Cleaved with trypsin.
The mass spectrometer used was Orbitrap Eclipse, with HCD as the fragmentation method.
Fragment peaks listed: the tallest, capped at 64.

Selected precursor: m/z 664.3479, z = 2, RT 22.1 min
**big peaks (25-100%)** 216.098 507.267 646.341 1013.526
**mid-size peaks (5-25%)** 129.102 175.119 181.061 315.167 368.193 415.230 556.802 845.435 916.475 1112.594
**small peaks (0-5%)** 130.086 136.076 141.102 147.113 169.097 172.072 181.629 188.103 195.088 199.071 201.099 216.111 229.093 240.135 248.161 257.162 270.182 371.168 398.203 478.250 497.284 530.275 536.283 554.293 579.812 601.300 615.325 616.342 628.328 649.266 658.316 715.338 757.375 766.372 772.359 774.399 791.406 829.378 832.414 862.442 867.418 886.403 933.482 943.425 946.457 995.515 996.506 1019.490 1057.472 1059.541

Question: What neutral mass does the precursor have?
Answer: 1326.681 Da, from (m/z − 1.00728) × 2.

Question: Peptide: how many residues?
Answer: Length: 13 residues.

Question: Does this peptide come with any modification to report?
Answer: No, there is none to report.

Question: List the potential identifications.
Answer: SQVPAAQPATETK, 99%

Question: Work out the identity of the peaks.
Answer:
129.10	y1-H2O
130.09	y1-NH3
141.10	int(PA-CO)
147.11	y1
169.10	int(PA)
188.10	a2
199.07	b2-NH3
216.10	b2
240.14	int(PAA)
248.16	y2
315.17	b3
368.19	int(PAAQ)
398.20	int(QPAT)
478.25	y4
507.27	y10++
536.28	b6-H2O
554.29	b6
556.80	y11++
628.33	y6-H2O
646.34	y6
757.38	y7-NH3
774.40	y7
845.44	y8
916.48	y9
933.48	b10-H2O
995.52	y10-H2O
996.51	y10-NH3
1013.53	y10
1112.59	y11

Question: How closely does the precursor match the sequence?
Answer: The mass error is +2.5 ppm, as the calculated m/z is 664.3462.